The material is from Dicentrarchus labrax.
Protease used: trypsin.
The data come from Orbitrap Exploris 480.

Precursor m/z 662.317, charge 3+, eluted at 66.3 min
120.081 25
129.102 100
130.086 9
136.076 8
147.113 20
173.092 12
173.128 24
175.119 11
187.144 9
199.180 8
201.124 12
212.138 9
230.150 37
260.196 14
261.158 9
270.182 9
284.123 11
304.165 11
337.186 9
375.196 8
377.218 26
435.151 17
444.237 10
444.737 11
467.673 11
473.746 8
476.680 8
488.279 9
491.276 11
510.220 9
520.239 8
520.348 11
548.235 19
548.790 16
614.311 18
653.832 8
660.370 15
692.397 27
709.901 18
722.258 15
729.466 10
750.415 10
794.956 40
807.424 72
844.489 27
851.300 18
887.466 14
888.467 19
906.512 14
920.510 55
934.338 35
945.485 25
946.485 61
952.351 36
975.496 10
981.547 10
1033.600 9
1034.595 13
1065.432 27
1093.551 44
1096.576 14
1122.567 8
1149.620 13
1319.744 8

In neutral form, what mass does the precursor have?
1983.929 Da, i.e. (m/z − 1.00728) × 3.

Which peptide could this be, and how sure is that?
KC[Carbamidomethyl]ASC[Carbamidomethyl]DETLIDGDFIIK
Estimated confidence: 0.99
Runners-up: none found

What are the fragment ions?
120.08,immonium F
129.10,y1-H2O
130.09,y1-NH3
147.11,y1
187.14,y3 2+
260.20,y2
435.15,int. DGDF
467.67,b8-H2O 2+
476.68,b8 2+
520.35,y4
692.40,y6
722.26,b6
807.42,y7
851.30,b7
920.51,y8
934.34,b8-H2O
952.35,b8
1033.60,y9
1065.43,b9

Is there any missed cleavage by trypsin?
1; cleavage was missed after K1.

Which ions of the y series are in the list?
y1, y2, y3, y4, y6, y7, y8 and y9.

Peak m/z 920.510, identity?
The ion observed at m/z 920.510 is y8. It represents the last 8 residues (IDGDFIIK), charge 1+.